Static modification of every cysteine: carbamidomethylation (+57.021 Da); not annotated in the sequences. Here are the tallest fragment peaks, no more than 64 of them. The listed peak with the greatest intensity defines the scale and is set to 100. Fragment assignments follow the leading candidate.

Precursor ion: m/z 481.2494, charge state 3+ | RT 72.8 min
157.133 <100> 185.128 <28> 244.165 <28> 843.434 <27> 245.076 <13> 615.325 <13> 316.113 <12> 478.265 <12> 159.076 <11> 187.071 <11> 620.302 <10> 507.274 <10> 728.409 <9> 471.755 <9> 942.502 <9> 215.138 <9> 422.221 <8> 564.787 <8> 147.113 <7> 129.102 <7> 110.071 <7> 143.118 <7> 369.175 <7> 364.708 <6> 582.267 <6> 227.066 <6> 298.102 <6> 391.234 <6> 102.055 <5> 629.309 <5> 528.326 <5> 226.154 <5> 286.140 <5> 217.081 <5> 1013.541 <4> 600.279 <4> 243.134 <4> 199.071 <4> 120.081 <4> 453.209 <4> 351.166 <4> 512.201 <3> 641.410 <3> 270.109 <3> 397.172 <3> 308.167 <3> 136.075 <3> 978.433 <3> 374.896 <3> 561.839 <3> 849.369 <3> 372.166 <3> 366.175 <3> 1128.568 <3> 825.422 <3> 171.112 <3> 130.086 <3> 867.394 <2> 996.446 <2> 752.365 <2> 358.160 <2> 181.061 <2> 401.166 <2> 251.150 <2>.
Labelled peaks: 157.133 (a2); 185.128 (b2); 244.165 (y2); 843.434 (y7); 245.076 (int(ED)); 615.325 (y5); 316.113 (int(EDA)); 478.265 (y4); 159.076 (int(DA-CO)); 187.071 (int(DA)); 620.302 (y11-H2O^2); 507.274 (y9^2); 728.409 (y6); 471.755 (y8^2); 942.502 (y8); 215.138 (int(LE-CO)); 422.221 (y7^2); 564.787 (y10^2); 147.113 (y1); 129.102 (y1-H2O); 110.071 (immonium H); 143.118 (int(AV-CO)); 364.708 (y6^2); 227.066 (int(ED-H2O)); 298.102 (int(EDA-H2O)); 391.234 (y3); 102.055 (immonium E); 629.309 (y11^2); 226.154 (y2-H2O); 286.140 (int(DAV)); 217.081 (int(ED-CO)); 1013.541 (y9); 243.134 (int(LE)); 120.081 (immonium F); 453.209 (int(DLHS)); 308.167 (y5^2); 372.166 (int(HSF)); 366.175 (int(DLH)); 1128.568 (y10); 825.422 (y7-H2O); 171.112 (int(AV)); 130.086 (y1-NH3); 358.160 (int(LED)); 401.166 (int(DAVD)); 251.150 (int(LH))
Interpretation: ALEDAVDLHSFPK
Chance of being right: 0.99
PTMs: none
Elemental formula: C65H100N16O21
Matched intensity: 87%
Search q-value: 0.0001
Measured neutral mass: 1440.726 Da

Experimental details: Origin (species): Marchantia polymorpha. The sample: run type: fraction series; material: thallus with rhizoids; pooled conditions: Tak-1, Tak-2, Mpfer-1, Mpmri-1; extract: strong cation exchange fractionation; fraction: SCX fraction 7. Protease for the digest: trypsin. The instrument was Q Exactive Plus, and the fragmentation method was HCD.